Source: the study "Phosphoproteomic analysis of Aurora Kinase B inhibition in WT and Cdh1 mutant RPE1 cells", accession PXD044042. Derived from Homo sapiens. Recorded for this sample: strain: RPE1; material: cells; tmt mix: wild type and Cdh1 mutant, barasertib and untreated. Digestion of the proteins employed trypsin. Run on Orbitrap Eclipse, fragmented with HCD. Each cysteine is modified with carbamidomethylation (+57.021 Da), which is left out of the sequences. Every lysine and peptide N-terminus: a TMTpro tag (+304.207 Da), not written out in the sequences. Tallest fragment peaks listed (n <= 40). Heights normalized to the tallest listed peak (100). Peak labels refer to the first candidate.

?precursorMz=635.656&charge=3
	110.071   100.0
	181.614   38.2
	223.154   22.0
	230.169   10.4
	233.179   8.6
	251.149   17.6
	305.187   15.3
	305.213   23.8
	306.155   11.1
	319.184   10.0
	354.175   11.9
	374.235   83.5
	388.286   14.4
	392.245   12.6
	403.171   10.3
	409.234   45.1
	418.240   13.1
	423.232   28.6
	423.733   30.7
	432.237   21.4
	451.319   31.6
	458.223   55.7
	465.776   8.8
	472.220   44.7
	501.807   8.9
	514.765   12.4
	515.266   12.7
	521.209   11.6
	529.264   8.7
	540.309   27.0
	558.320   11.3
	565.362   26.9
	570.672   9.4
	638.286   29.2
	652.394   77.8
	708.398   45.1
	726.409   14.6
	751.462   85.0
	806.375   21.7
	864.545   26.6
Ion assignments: 451.319: y1; 565.362: y2; 652.394: y3; 751.462: y4; 864.545: y5; 521.209: b6^2+; 638.286: b3-H3PO4; 806.375: b5-H3PO4; 223.154: int(HI-CO); 251.149: int(HI); 306.155: int(PAH); 110.071: immonium H; 305.213: intact tag
Top hit: S(ph)PS(ph)PAHIVSNK
Estimated probability: 99%
PTMs: phosphorylation on S1 and phosphorylation on S3
Monoisotopic mass: 1903.9455 Da
Bonds covered: 5 of 10
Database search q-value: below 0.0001
Source protein: Transcription factor 7-like 2 (TCF7L2, Q9NQB0)
Species: Homo sapiens
Measured neutral mass: 1903.946 Da